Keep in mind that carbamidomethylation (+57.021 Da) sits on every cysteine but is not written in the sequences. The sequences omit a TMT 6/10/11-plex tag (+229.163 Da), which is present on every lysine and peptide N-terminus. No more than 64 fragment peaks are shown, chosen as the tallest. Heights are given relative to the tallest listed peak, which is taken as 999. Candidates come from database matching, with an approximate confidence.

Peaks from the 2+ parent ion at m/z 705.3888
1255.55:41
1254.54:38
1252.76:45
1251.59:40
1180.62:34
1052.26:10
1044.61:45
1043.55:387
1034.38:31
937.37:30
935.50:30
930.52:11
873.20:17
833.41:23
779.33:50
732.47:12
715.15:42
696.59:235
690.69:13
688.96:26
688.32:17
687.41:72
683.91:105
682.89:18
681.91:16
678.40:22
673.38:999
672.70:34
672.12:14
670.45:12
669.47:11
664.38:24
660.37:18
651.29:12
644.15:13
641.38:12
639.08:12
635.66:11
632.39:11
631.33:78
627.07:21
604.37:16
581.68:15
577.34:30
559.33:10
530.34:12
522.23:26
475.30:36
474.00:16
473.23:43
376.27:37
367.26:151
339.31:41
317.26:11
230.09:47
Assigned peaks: 376.27 -> y1 +K | 473.23 -> y2 +P | 631.33 -> y4 +SA | 664.38 -> b4 | 779.33 -> b5 +D | 937.37 -> b7 +SA | 1034.38 -> b8 +P | 696.59 -> precursor-H2O^2 | 632.39 -> y4 13C
Hits: {"SVTM[Oxidation]DSAPK": "45%"}
Precursor neutral mass: 1408.763 Da

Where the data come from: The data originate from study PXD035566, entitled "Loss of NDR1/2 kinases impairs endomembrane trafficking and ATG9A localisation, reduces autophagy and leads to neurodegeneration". The origin of the sample is Mus musculus. The study asks how loss of the kinases NDR1 and NDR2 in neurons affects brain proteostasis, endocytosis and autophagy. Hippocampi from five neuron-specific Ndr1/2 double knockout mice and five control littermates at postnatal day 20 were TMT 10-plex labelled and analysed for total proteome and phosphoproteome. Only two runs are deposited: one high-pH fraction of the total proteome acquired with two fragmentation methods. Recorded for this sample: strain: C57BL/6J background; material: hippocampus; time: postnatal day 20; extract: total proteome (phospho-enrichment flow-through), high-pH reversed-phase fraction; tmt mix: 5 control and 5 Ndr1/2 double knockout hippocampi; fraction: high-pH fraction 4. Protease used: trypsin. Spectra from Orbitrap Eclipse, fragmentation method CID. Fragment m/z values are accurate only to about 0.5.